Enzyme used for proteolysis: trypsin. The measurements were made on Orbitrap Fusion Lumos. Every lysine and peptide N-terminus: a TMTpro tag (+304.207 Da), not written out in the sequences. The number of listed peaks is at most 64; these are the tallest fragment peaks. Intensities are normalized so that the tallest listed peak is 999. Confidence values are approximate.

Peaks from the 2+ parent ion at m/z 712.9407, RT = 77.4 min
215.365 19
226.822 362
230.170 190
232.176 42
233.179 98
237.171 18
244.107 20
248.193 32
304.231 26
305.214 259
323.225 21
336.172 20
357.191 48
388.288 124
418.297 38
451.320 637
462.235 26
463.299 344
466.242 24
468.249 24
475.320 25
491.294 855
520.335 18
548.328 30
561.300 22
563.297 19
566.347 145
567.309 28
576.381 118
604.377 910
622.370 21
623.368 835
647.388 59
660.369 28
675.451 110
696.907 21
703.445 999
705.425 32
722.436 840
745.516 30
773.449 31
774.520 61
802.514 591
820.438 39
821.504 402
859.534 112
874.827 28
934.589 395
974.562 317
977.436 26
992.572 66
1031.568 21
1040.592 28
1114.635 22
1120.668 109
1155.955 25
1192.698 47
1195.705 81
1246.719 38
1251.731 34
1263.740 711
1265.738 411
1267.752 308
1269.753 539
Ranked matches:
1) WLVVGDK 0.99
PTMs: only the fixed ones
Chemical formula: C55[13C]14H111N11[15N]4O16
Monoisotopic mass: 1423.8684 Da
Explained intensity: 66%
Bonds covered: 6 of 6
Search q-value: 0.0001
Residues the ladder does not order: none
What each peak is:
  451.320 y(1)
  566.347 y(2)
  623.368 y(3)
  722.436 y(4)
  821.504 y(5)
  934.589 y(6)
  491.294 b(1)
  604.377 b(2)
  703.445 b(3)
  802.514 b(4)
  859.534 b(5)
  974.562 b(6)
  463.299 a(1)
  576.381 a(2)
  675.451 a(3)
  774.520 a(4)
  305.214 tag ion